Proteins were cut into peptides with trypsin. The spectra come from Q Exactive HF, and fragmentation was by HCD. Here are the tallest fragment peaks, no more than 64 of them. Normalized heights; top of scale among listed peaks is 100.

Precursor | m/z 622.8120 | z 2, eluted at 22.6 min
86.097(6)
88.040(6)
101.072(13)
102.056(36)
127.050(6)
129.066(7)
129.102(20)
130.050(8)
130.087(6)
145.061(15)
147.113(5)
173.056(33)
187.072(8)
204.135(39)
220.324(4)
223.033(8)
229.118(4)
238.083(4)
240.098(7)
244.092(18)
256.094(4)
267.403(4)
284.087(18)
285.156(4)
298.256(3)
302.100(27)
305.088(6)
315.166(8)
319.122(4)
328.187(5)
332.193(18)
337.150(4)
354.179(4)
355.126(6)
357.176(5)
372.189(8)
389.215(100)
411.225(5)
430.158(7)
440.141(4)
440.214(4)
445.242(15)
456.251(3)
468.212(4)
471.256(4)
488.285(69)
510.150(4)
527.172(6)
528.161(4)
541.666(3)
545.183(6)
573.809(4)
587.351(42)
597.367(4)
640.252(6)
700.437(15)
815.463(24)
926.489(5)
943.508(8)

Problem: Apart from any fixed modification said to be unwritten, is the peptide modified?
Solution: No modification to report.

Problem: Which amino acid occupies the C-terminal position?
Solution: Lysine, K.

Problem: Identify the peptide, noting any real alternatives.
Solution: DGEQDLVVGQGK, probability 99%

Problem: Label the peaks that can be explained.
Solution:
147.113	y1
204.135	y2
332.193	y3
389.215	y4
488.285	y5
587.351	y6
700.437	y7
815.463	y8
173.056	b2
302.100	b3
430.158	b4
545.183	b5
129.102	y1-H2O
130.087	y1-NH3
315.166	y3-NH3
372.189	y4-NH3
471.256	y5-NH3
926.489	y9-NH3
284.087	b3-H2O
527.172	b5-H2O
528.161	b5-NH3
88.040	a1
145.061	a2
187.072	int GE
229.118	int DL
244.092	int QD
285.156	int VGQ
328.187	int DLV
357.176	int QDL
86.097	immonium L/I
101.072	immonium Q
102.056	immonium E

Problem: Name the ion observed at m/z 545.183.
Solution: That peak, m/z 545.183, is b5: the first 5 residues (DGEQD), charge 1+.

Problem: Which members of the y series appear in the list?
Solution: y1, y2, y3, y4, y5, y6, y7 and y8.

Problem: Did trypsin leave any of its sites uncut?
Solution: Missed sites: 0.

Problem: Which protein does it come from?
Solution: O-acetylhomoserine aminocarboxypropyltransferase (SMACR_02379, A0A8S8ZSU4), residues 434 to 445.